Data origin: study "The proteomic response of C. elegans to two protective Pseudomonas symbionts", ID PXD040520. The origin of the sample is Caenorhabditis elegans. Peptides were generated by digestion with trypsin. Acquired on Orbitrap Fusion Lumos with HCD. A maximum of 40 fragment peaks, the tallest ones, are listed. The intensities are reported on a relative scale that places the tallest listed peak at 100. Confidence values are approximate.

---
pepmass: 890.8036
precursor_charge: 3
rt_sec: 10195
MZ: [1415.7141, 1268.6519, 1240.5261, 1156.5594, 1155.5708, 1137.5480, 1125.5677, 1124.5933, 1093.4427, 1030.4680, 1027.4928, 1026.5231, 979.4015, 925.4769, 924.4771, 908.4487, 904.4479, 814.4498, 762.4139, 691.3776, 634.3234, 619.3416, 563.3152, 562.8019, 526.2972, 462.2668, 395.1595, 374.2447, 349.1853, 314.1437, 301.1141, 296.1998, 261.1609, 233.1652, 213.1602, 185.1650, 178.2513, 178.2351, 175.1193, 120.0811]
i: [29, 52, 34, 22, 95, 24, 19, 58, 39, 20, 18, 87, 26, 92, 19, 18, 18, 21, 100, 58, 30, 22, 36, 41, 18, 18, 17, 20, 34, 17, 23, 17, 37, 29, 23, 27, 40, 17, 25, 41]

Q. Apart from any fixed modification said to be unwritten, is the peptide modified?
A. Nope.

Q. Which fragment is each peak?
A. immonium F = 120.0811 | y1 = 175.1193 | a2 = 185.1650 | b2 = 213.1602 | int(LF-CO) = 233.1652 | int(LF) = 261.1609 | y3 = 349.1853 | int(LFL) = 374.2447 | y4 = 462.2668 | b7 = 526.2972 | y5 = 563.3152 | y6 = 691.3776 | y7 = 762.4139 | y8-NH3 = 908.4487 | b11-H2O = 924.4771 | y8 = 925.4769 | y9 = 1026.5231 | b13-H2O = 1124.5933 | y10-H2O = 1137.5480 | y10 = 1155.5708 | y11 = 1268.6519 | y12 = 1415.7141

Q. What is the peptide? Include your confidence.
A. LVAGGGAVETSLSLFLETYAQTLSSR - 0.99

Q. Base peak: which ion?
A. The signal at m/z 762.4139 is annotated y7: the last 7 residues (AQTLSSR), charge 1+.

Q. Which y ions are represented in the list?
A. y1, y3, y4, y5, y6, y7, y8, y9, y10, y11 and y12.

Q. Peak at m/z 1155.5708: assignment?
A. m/z 1155.5708: y10, the last 10 residues (ETYAQTLSSR), charge 1+.

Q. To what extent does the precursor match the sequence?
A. Error -0.8 ppm vs. calculated m/z 890.8043.